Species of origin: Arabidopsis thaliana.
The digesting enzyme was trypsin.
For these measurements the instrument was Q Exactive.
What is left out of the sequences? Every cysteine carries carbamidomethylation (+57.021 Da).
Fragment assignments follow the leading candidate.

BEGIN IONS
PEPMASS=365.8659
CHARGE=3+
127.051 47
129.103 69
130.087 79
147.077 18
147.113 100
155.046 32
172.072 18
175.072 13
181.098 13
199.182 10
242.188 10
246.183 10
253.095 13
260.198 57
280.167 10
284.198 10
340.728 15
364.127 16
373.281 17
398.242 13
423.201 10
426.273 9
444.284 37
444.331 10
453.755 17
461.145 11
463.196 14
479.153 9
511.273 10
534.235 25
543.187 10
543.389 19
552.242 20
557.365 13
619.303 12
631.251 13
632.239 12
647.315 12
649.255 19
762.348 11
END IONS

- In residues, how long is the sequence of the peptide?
  Number of residues: 10.

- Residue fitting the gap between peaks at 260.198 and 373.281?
  Spacing 113.083 -> leucine or isoleucine (L/I), residue mass 113.084.

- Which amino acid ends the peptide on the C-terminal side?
  K, lysine.

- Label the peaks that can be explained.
  129.10 is y1-H2O, 130.09 is y1-NH3, 147.11 is y1, 155.05 is b2-NH3, 172.07 is b2, 242.19 is y2-H2O, 253.10 is internal-DH, 260.20 is y2, 284.20 is internal-VAI, 340.73 is y6++, 373.28 is y3, 398.24 is y7++, 423.20 is internal-DHVA, 453.76 is y8-H2O++, 511.27 is y9-NH3++, 543.39 is y5

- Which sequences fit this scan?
    GNEDHVAIIK (prob. 99%)

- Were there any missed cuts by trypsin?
  No missed cleavages.

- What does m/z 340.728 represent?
  m/z 340.728 is assigned as y6++, that is, the last 6 residues (HVAIIK), charge 2+.